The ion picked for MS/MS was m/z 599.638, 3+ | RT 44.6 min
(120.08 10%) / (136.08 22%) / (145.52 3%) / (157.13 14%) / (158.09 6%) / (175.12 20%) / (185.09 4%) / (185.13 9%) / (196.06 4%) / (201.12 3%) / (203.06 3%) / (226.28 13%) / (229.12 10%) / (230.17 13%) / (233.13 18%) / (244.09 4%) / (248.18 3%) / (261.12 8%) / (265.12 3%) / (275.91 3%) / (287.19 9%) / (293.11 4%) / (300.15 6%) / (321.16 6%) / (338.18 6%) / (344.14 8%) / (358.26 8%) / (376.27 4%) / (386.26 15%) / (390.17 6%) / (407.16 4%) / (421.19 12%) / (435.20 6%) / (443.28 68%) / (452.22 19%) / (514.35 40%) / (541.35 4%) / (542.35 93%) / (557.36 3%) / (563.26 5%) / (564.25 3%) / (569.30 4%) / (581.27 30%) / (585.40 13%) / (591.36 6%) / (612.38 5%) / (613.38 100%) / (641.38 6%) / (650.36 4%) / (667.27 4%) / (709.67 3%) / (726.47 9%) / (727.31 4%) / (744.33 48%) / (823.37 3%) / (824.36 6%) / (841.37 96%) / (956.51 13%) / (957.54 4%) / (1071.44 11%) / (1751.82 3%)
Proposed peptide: [TMT6plex]-GVGVALDDPYENYR, 0.99
Elemental formula: C77[13C]4H122N19[15N]O26; Monoisotopic mass: 1795.8944 Da; Backbone bonds with an ion: 12 of 13; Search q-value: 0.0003; Organism: Homo sapiens; Stretches of unproven order: none
Marked peaks:
(120.08 10%) = ? / (136.08 22%) = Y immonium / (145.52 3%) = ? / (157.13 14%) = internal AL-CO / (158.09 6%) = y1-NH3 / (175.12 20%) = y1 / (185.09 4%) = ? / (185.13 9%) = internal AL / (196.06 4%) = ? / (201.12 3%) = internal LD-CO / (203.06 3%) = ? / (226.28 13%) = ? / (229.12 10%) = internal LD / (230.17 13%) = intact tag / (233.13 18%) = internal PY-CO / (244.09 4%) = internal EN / (248.18 3%) = ? / (261.12 8%) = internal PY / (265.12 3%) = internal YE-CO / (275.91 3%) = ? / (287.19 9%) = b1 / (293.11 4%) = internal YE / (300.15 6%) = internal ALD / (321.16 6%) = y2-NH3 / (338.18 6%) = y2 / (344.14 8%) = internal LDD / (358.26 8%) = a2 / (376.27 4%) = ? / (386.26 15%) = b2 / (390.17 6%) = internal PYE / (407.16 4%) = internal YEN / (421.19 12%) = y6²⁺ / (435.20 6%) = y3-NH3 / (443.28 68%) = b3 / (452.22 19%) = y3 / (514.35 40%) = a4 / (541.35 4%) = ? / (542.35 93%) = b4 / (557.36 3%) = ? / (563.26 5%) = y4-H2O / (564.25 3%) = ? / (569.30 4%) = ? / (581.27 30%) = y4 / (585.40 13%) = ? / (591.36 6%) = ? / (612.38 5%) = ? / (613.38 100%) = b5 / (641.38 6%) = ? / (650.36 4%) = ? / (667.27 4%) = internal PYENY / (709.67 3%) = ? / (726.47 9%) = b6 / (727.31 4%) = y5-NH3 / (744.33 48%) = y5 / (823.37 3%) = y6-H2O / (824.36 6%) = y6-NH3 / (841.37 96%) = y6 / (956.51 13%) = ? / (957.54 4%) = ? / (1071.44 11%) = y8 / (1751.82 3%) = ?

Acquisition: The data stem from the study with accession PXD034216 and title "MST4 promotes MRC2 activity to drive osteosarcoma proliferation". organism=Homo sapiens. Enzyme used for proteolysis: trypsin. The instrument in this experiment was Orbitrap Fusion; ions were fragmented by HCD.